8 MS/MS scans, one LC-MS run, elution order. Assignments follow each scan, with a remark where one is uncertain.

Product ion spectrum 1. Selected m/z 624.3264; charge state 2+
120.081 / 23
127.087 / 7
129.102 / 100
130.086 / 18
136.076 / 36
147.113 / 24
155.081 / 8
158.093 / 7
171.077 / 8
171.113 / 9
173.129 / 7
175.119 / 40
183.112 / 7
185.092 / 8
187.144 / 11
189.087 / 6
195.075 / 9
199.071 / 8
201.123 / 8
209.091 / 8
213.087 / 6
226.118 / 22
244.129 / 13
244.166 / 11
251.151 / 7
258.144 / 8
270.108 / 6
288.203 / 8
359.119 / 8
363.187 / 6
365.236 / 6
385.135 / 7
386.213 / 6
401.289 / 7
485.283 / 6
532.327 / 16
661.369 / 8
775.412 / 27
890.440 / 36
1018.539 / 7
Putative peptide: LDKDNEMILR via the M+1 peak [firm]
PTMs: none | Intensity explained: 30% | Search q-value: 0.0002 | Order not shown by the fragments: L1-D2
Fragment matches:
y1-NH3	158.093
y1	175.119
a2	201.123
y2	288.203
int DNE	359.119
y3	401.289
y4	532.327
y5	661.369
y6	775.412
y7	890.440
y8	1018.539

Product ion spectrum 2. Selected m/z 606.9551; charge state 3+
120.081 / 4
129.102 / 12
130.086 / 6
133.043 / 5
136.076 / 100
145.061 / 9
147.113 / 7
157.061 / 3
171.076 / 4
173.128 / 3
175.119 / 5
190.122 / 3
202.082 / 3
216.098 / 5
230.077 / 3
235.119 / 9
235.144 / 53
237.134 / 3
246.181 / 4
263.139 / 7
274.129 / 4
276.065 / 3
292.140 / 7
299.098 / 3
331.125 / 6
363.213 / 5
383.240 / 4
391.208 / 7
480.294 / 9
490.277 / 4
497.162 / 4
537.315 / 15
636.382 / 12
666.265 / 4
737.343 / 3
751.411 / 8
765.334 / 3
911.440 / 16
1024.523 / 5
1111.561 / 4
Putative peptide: YVSGADNSLC(cam)DVGPHVK via the M+1 peak [firm]
PTMs: carbamidomethylation on C10 | Intensity explained: 86% | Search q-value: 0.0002 | Order not shown by the fragments: Y1-V2, S3-N7
Fragment matches:
y1-H2O	129.102
y1-NH3	130.086
imm. C(cam)	133.043
imm. Y	136.076
int SG	145.061
y1	147.113
int NS	202.082
int SGA	216.098
int DN	230.077
int PH	235.119
a2	235.144
int HV	237.134
y2	246.181
b2	263.139
int C(cam)D	276.065
int GPH	292.140
int SGAD	331.125
y3	383.240
int VGPH	391.208
y4	480.294
y5	537.315
y6	636.382
y7	751.411
y8	911.440
y9	1024.523
y10	1111.561

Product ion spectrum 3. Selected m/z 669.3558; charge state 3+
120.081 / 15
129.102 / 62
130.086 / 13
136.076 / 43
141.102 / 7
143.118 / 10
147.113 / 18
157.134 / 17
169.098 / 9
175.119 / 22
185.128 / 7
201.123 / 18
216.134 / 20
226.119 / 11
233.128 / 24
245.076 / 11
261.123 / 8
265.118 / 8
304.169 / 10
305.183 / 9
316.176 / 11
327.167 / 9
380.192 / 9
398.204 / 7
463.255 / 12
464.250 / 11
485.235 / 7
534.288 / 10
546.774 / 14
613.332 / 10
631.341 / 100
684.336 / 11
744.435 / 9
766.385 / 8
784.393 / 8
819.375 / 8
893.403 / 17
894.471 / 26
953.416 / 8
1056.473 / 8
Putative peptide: (ac)-KKEANGNITTYIPAGTASK [speculative]
Fragment matches:
y1-H2O	129.102
y1-NH3	130.086
imm. Y	136.076
b2-H2O++	141.102
a1	143.118
y1	147.113
int PA	169.098
y2-H2O	216.134
int PAG	226.119
int TY	265.118
y3	305.183
y7++	316.176
b6-NH3++	327.167
int PAGTA	398.204
y5	463.255
int PAGTAS	485.235
y6	534.288
y11-NH3++	546.774
b5	613.332
y7	631.341
y8	744.435
b7-H2O	766.385
b7	784.393

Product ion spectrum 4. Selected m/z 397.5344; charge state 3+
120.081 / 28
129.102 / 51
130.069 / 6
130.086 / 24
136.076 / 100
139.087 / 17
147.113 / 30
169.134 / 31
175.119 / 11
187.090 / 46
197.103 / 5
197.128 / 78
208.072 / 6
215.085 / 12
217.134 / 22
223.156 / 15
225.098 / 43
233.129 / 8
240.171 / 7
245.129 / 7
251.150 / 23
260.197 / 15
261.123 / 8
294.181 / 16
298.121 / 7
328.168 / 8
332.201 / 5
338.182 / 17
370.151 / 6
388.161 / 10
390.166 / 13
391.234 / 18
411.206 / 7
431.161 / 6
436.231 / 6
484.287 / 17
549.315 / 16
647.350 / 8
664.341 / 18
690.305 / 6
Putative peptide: (+26)-LGMTDYSHLK [good]
PTMs: an acetaldehyde adduct on the N-terminus | Intensity explained: 63% | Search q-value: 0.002 | Order not shown by the fragments: L1-G2, T4-D5, S7-H8
Fragment matches:
y1-H2O	129.102
y1-NH3	130.086
imm. Y	136.076
y1	147.113
a2	169.134
int SH-CO	197.103
b2	197.128
int HL-CO	223.156
int SH	225.098
int HL	251.150
y2	260.197
b3	328.168
int SHL	338.182
int YSH-H2O	370.151
int YSH	388.161
b4-H2O	411.206
y4	484.287
y5	647.350

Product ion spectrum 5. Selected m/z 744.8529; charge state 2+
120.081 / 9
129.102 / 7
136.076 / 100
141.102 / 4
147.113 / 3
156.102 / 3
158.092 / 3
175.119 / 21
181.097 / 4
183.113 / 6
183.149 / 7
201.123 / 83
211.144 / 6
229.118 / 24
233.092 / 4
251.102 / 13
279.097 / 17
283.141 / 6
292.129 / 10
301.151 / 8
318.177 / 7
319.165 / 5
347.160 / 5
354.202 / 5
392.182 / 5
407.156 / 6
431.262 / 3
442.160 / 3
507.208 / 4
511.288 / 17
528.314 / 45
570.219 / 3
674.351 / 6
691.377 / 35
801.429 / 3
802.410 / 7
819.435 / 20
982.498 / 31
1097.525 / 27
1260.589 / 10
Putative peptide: DLYDYQYPIE(me)R [good]
PTMs: methylation on E10 | Intensity explained: 90% | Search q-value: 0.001 | Order not shown by the fragments: D1-L2
Fragment matches:
imm. Y	136.076
y1-NH3	158.092
y1	175.119
int PI-CO	183.149
a2	201.123
int PI	211.144
b2	229.118
int YD-CO	251.102
int YD	279.097
int YQ	292.129
y2-NH3	301.151
y2	318.177
int PIE(me)	354.202
b3	392.182
int DYQ	407.156
y3	431.262
int YDY	442.160
b4	507.208
y4-NH3	511.288
y4	528.314
int YDYQ	570.219
y5-NH3	674.351
y5	691.377
y6-H2O	801.429
y6-NH3	802.410
y6	819.435
y7	982.498
y8	1097.525
y9	1260.589

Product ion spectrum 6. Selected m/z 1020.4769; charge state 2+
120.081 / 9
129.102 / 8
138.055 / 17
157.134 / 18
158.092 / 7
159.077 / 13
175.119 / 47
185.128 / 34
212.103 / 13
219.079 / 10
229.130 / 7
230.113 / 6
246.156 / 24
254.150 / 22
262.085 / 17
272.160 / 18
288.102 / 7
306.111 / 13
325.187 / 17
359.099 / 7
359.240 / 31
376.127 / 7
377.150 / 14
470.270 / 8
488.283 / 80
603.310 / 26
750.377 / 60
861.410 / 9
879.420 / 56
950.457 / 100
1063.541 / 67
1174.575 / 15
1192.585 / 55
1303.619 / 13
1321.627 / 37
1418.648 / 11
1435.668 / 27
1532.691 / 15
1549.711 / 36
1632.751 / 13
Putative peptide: IASAM(ox)NNEELAEFDELAR via the M+1 peak [firm]
PTMs: oxidation on M5 | Intensity explained: 96% | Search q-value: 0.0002 | Order not shown by the fragments: I1-A2, A4-M5
Fragment matches:
imm. F	120.081
a2	157.134
y1-NH3	158.092
int AS	159.077
y1	175.119
b2	185.128
int ASA-H2O	212.103
int AM(ox)	219.079
y2-NH3	229.130
int ASA	230.113
y2	246.156
b3-H2O	254.150
int M(ox)N	262.085
b3	272.160
int SAM(ox)-H2O	288.102
int SAM(ox)	306.111
b4-H2O	325.187
y3	359.240
int M(ox)NN	376.127
int ASAM(ox)	377.150
y4-H2O	470.270
y4	488.283
y5	603.310
y6	750.377
y7-H2O	861.410
y7	879.420
y8	950.457
y9	1063.541
y10-H2O	1174.575
y10	1192.585
y11-H2O	1303.619
y11	1321.627
y12	1435.668
y13-NH3	1532.691
y13	1549.711
y14-CH4SO	1632.751

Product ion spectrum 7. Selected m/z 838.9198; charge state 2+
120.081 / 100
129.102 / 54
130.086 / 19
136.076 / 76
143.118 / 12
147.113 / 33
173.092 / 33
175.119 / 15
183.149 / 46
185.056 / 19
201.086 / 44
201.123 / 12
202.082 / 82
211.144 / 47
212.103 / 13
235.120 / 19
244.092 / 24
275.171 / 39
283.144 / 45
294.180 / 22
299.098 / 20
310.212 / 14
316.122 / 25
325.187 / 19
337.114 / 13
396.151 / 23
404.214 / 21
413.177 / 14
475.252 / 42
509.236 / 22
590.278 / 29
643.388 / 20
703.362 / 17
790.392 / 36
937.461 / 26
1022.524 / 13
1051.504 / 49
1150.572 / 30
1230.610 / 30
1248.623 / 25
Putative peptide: SNNPLVNFSLDAEGAK via the M+1 peak [firm]
PTMs: none | Intensity explained: 75% | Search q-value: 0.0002 | Order not shown by the fragments: S1-N2, G14-A15
Fragment matches:
imm. F	120.081
y1-H2O	129.102
y1-NH3	130.086
y1	147.113
int AE-CO	173.092
int PL-CO	183.149
b2-NH3	185.056
int AE	201.086
y2-NH3	201.123
b2	202.082
int PL	211.144
int NP	212.103
y3	275.171
b3-NH3	299.098
int PLV	310.212
b3	316.122
int NPL	325.187
b4-NH3	396.151
y4	404.214
b4	413.177
y5	475.252
b5-NH3	509.236
y6	590.278
y7	703.362
y8	790.392
y9	937.461
y10	1051.504
y11	1150.572

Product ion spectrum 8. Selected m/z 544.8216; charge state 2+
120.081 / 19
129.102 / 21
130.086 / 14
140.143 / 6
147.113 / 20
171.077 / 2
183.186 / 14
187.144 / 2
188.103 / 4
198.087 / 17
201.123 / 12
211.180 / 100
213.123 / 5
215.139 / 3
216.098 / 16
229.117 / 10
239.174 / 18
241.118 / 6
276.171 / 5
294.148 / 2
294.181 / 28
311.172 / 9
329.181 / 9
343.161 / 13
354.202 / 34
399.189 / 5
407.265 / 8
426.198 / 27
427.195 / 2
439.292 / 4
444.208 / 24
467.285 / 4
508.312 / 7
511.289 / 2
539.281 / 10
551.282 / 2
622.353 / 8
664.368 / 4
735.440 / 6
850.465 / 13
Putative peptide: (+26)-IVDINTLFK [good]
PTMs: an acetaldehyde adduct on the N-terminus | Intensity explained: 84% | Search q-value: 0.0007 | Order not shown by the fragments: I1-V2
Fragment matches:
imm. F	120.081
y1-H2O	129.102
y1-NH3	130.086
y1	147.113
int TL-CO	187.144
int NT-CO	188.103
int NT-H2O	198.087
int DI-CO	201.123
a2	211.180
int TL	215.139
int NT	216.098
int DI	229.117
b2	239.174
y2-H2O	276.171
y2	294.181
int INT-H2O	311.172
int INT	329.181
int DIN	343.161
b3	354.202
y3	407.265
a4	439.292
int DINT	444.208
b4	467.285
y4	508.312
y5	622.353
b6-H2O	664.368
y6	735.440
y7	850.465

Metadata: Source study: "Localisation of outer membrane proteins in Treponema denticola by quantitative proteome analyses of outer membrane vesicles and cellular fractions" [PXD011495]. Species of origin: Treponema denticola ATCC 35405. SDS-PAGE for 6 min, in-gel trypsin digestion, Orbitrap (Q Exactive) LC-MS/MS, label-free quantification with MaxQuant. Recorded for this sample: strain: ATCC 35405. Digestion: trypsin. MS instrument: Q Exactive.